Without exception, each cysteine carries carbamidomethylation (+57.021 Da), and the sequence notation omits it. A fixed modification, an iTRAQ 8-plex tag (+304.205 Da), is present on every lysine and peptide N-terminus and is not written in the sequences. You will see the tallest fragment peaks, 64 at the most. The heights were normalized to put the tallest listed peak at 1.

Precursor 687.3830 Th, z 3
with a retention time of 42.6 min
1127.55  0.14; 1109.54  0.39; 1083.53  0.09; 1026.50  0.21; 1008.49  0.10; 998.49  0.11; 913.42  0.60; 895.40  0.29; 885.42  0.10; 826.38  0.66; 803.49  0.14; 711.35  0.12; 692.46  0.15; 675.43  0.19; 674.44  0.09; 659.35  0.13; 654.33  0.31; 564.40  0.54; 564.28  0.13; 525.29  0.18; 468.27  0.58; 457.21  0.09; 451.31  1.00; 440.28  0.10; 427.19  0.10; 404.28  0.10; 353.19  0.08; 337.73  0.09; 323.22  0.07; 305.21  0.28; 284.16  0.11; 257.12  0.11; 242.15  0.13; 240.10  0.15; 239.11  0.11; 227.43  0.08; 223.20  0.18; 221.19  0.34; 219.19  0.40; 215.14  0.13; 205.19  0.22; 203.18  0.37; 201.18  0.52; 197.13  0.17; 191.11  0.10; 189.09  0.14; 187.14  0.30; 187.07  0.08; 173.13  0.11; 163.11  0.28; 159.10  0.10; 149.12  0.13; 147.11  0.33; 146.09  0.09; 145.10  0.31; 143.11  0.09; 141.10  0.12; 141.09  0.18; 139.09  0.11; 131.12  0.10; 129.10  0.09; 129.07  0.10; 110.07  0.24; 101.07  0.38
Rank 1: YGEGDSLTLQQLK
Match probability: 0.99
Competing matches: none in contention
Mods: only the fixed ones
Molecular formula: C77[13C]14H150N22[15N]2O29
Matched intensity: 49%
Observed mass: 2059.127 Da
Marked peaks: y(1) (451.31), y(2) (564.40), y(3) (692.46), b(1) (468.27), b(2) (525.29), b(3) (654.33), b(4) (711.35), b(5) (826.38), b(6) (913.42), b(7) (1026.50), b(8) (1127.55), y(3)-H2O (674.44), y(3)-NH3 (675.43), y(4)-NH3 (803.49), b(6)-H2O (895.40), b(7)-H2O (1008.49), b(8)-H2O (1109.54), a(1) (440.28), a(6) (885.42), int GE (187.07), int LQ (242.15), int QQ (257.12), immonium Q (101.07)

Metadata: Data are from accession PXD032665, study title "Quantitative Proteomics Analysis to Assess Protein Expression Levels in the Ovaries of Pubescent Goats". The biological source of the sample is Capra hircus. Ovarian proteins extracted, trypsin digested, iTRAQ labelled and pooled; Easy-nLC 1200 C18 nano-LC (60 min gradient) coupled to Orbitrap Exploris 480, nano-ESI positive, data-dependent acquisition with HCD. Recorded for this sample: strain: Anhui white goat; material: ovary; itraq mix: prepubertal and pubertal ovaries. Digestion enzyme: trypsin.